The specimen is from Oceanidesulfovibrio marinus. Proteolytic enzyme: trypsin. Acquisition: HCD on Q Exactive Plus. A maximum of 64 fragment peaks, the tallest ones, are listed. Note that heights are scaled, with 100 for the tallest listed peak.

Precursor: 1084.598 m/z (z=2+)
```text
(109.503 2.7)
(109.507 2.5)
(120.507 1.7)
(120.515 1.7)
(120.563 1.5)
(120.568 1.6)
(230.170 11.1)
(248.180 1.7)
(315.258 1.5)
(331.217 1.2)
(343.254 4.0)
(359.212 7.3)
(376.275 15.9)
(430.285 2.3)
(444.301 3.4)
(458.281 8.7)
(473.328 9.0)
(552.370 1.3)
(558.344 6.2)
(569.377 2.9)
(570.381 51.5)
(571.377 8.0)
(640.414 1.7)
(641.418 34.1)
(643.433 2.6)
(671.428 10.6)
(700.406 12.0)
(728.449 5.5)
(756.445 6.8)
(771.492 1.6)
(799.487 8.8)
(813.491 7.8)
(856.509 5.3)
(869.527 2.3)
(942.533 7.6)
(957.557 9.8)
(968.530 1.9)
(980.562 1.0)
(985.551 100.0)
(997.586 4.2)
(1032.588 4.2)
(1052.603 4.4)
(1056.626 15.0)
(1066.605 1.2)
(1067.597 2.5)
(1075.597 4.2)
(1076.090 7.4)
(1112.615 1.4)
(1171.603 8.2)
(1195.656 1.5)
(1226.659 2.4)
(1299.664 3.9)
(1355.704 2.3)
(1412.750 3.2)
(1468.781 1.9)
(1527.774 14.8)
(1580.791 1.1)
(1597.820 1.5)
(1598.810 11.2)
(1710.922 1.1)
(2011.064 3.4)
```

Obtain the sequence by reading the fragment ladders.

The neutral mass is 2167.181 Da for the 2+ precursor at m/z 1084.598.

Reading the y ions from the C-terminus, with water plus a proton (19.018) as the start:
y1 376.275: +357.257 = K(+229.16)
y2 473.328: +97.053 = P
y3 570.381: +97.053 = P
y4 641.418: +71.037 = A
y5 756.445: +115.027 = D
y6 869.527: +113.082 = L/I
y7 997.586: +128.059 = Q
y8 1112.615: +115.029 = D
y9 1226.659: +114.044 = N
y10 1355.704: +129.045 = E
y11 1468.781: +113.077 = L/I
y12 1597.820: +129.039 = E
y13 1710.922: +113.102 = L/I
The gap from the last y ion to the whole peptide (MH+) is 457.27, which corresponds to maybe D + L/I, or E + V, or M + P, or N + N, after taking off the terminal +229.16; order not shown

b fragments, read from the N-terminus, starting with one proton (1.007):
b1 359.212: +358.205 = E with the terminal +229.16
b2 458.281: +99.069 = V
b4 700.406: +242.125 = maybe E + L/I; order not shown
b5 813.491: +113.085 = L/I
b6 942.533: +129.042 = E
b8 1171.603: +229.070 = maybe D + N; order not shown
b9 1299.664: +128.061 = Q
b10 1412.750: +113.086 = L/I
b11 1527.774: +115.024 = D
b12 1598.810: +71.036 = A
End of the b ladder to MH+ - H2O: 551.37 = a gap that this step does not resolve

The spectrum matches [TMT6plex]-EVLELENDQIDAPPK[TMT6plex], whose calculated mass is 2167.178 Da. These steps cannot tell L from I.

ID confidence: 99%
Fragment annotation: 376.28 y1, 473.33 y2, 570.38 y3, 641.42 y4, 756.45 y5, 869.53 y6, 997.59 y7, 1112.62 y8, 1226.66 y9, 1355.70 y10, 1468.78 y11, 1597.82 y12, 1710.92 y13, 359.21 b1, 458.28 b2, 700.41 b4, 813.49 b5, 942.53 b6, 1171.60 b8, 1299.66 b9, 1412.75 b10, 1527.77 b11, 1598.81 b12, 552.37 y3-H2O, 980.56 y7-NH3, 1580.79 b12-H2O, 331.22 a1, 430.29 a2, 1075.60 precursor-H2O^2, 1076.09 precursor-NH3^2, 230.17 whole tag